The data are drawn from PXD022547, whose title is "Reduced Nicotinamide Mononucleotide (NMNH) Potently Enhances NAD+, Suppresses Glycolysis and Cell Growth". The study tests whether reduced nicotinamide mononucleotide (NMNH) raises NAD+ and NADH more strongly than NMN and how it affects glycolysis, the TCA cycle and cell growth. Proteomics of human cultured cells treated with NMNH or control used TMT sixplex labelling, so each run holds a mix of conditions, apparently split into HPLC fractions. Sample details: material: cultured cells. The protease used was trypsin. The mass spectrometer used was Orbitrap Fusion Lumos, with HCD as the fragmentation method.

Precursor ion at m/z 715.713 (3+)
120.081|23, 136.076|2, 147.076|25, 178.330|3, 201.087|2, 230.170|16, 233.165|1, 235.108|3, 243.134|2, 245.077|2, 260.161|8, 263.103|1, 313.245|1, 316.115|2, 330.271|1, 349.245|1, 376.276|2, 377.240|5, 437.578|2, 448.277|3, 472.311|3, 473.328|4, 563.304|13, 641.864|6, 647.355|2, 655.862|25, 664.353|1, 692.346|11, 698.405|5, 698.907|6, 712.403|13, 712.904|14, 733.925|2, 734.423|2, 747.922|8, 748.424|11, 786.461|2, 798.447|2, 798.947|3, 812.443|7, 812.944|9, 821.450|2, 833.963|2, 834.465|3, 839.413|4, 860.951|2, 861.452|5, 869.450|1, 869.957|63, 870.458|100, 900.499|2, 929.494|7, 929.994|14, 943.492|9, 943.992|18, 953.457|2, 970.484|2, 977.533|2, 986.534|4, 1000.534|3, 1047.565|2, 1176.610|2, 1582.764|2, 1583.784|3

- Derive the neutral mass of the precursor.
  It comes to 2144.117 Da, via (m/z − 1.00728) × 3.

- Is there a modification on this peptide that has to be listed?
  Yes, modified as follows: a TMT 6/10/11-plex tag on the N-terminus and a TMT 6/10/11-plex tag on K7.

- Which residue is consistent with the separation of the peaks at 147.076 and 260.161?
  Subtraction gives 113.085, which matches the residue mass of leucine or isoleucine (L/I) (113.084).

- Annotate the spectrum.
  y1 at 147.076; y2 at 260.161; b1 at 377.240; b2 at 448.277; b3 at 563.304; b4 at 692.346; b5 at 839.413; b6 at 953.457; b7++ at 655.862; b8++ at 712.403; b9++ at 747.922; b10++ at 812.443; b11++ at 869.957; b12++ at 943.492; y2-NH3 at 243.134; b11-H2O++ at 860.951; b11-NH3++ at 861.452; a1 at 349.245; a4 at 664.353; internal AE at 201.087; internal DF-CO at 235.108; internal DE at 245.077; internal DF at 263.103; internal ADE at 316.115; internal NK(+229.16) at 472.311; internal EFNK(+229.16) at 748.424; immonium F at 120.081; intact tag at 230.170; b8++ isotope at 712.904; b10++ isotope at 812.944; b11++ isotope at 870.458; b12++ isotope at 943.992

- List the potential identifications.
  * (+229.16)-FADEFNK(+229.16)LAEDFLQ, probability 99%

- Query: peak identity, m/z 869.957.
  m/z 869.957 = b11++; the first 11 residues (FADEFNKLAED), charge 2+.

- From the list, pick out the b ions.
  b1, b2, b3, b4, b5, b6, b7, b8, b9, b10, b11 and b12.

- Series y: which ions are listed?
  y1 and y2.

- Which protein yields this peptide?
  Serine hydrolase BPHL (BPHL, Q86WA6), residues 278 to 291.